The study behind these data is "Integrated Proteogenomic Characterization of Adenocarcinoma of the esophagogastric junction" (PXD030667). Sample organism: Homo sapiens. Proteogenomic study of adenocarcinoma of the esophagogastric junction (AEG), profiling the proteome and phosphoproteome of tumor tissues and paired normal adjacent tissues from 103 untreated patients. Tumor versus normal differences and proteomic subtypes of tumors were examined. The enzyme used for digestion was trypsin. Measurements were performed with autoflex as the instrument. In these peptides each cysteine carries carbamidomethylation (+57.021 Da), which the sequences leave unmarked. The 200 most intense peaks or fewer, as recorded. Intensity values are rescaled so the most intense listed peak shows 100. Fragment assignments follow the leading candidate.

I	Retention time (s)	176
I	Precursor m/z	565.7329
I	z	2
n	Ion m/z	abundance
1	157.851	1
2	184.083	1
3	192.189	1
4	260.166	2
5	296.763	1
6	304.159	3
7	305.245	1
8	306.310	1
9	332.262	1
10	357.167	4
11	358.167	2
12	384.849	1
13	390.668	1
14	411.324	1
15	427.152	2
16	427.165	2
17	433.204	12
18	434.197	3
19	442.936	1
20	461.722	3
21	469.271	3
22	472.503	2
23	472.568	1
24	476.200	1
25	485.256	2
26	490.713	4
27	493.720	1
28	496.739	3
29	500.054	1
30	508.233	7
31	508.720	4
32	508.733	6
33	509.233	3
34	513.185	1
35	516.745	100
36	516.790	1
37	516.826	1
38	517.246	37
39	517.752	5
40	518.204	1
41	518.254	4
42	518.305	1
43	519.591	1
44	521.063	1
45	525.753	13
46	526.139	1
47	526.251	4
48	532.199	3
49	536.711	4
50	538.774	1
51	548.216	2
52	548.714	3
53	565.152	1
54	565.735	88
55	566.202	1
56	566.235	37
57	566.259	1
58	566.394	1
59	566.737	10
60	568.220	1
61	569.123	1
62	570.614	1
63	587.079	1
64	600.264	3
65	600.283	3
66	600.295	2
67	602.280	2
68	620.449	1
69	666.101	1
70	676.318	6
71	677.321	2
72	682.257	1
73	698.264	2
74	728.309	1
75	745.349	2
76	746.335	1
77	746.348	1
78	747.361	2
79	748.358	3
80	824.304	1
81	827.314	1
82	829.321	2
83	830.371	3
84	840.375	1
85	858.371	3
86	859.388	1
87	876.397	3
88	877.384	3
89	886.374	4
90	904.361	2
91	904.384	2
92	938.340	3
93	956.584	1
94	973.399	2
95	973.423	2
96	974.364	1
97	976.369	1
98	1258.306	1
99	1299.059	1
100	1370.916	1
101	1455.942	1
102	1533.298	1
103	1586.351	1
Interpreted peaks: 304.16 = y2, 433.20 = y3, 676.32 = y5, 974.36 = y7, 698.26 = b5, 827.31 = b6, 745.35 = y6-H3PO4, 876.40 = y7-H3PO4, 357.17 = b3-H3PO4, 485.26 = b4-H3PO4, 600.30 = b5-H3PO4, 858.37 = b7-H3PO4, 938.34 = b7-H2O, 427.15 = a3, 516.75 = precursor-H3PO4^2, 565.74 = precursor^2, 358.17 = b3-H3PO4 13C, 517.25 = precursor-H3PO4^2 13C, 517.75 = precursor-H3PO4^2 13C2, 518.25 = precursor-H3PO4^2 13C3, 566.24 = precursor^2 13C, 566.74 = precursor^2 13C2, 677.32 = y5 13C, 746.35 = y6-H3PO4 13C
Suggested sequence: RMS(+79.97)KDEER
ID confidence: 99%
Calculated mass: 1129.4587 Da
Bond coverage: 4 of 7
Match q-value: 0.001
Observed mass: 1129.451 Da
Residues the ladder does not order: M2-S3, K4-D5, E7-R8